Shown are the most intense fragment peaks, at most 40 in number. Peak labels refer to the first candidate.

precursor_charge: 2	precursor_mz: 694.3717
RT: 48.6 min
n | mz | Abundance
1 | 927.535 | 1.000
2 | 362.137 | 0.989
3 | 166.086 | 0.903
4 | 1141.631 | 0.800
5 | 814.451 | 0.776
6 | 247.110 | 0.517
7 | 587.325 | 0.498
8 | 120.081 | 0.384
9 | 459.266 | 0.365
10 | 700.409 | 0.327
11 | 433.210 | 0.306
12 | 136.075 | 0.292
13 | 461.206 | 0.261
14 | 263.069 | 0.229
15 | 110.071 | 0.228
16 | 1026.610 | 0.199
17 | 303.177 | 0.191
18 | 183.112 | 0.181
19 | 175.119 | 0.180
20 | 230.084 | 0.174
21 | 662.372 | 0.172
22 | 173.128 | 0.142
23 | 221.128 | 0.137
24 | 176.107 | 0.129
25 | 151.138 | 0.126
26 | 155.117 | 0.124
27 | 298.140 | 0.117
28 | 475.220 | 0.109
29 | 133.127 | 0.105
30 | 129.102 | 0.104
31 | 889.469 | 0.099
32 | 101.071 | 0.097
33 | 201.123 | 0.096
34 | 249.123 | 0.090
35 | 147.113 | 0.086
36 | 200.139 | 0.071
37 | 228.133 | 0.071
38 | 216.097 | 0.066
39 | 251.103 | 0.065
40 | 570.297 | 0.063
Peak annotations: 175.12 y1+; 303.18 y2+; 459.27 y4+; 587.33 y5+; 700.41 y6+; 814.45 y7+; 927.54 y8+; 1026.61 y9+; 1141.63 y10+; 247.11 b2+; 362.14 b3+; 461.21 b4+; 570.30 y5-NH3+; 183.11 b2-CH4SO+; 298.14 b3-CH4SO+; 433.21 a4+; 662.37 prec-CH4SO++; 200.14 internal LN-CO; 228.13 internal LN; 263.07 internal M(ox)D; 475.22 internal M(ox)DVL; 101.07 imm(Q)
Candidate: VM(ox)DVLNIQGVQR [99%]
Mods: oxidation on M2 | Formula: C58H102N18O19S | Calculated monoisotopic mass: 1386.7289 Da | Precursor error: -0.1 ppm | Bond coverage: 9 of 11 | Protein's organism: Homo sapiens | Measured neutral mass: 1386.729 Da | Order taken from the database: V1-M2, G9-V10

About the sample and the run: Species: Homo sapiens. Sample details: strain: HCA2-hTert; material: primary fibroblasts; genotype: ATG5 knockout; treatment: heavy SILAC labeling (13C6 Arg, 13C6 Lys); time: 4 days of labeling; medium: SILAC MEM with 15% dialyzed FBS; setting: confluent quiescent culture; fraction: 6. Acquired with HCD fragmentation.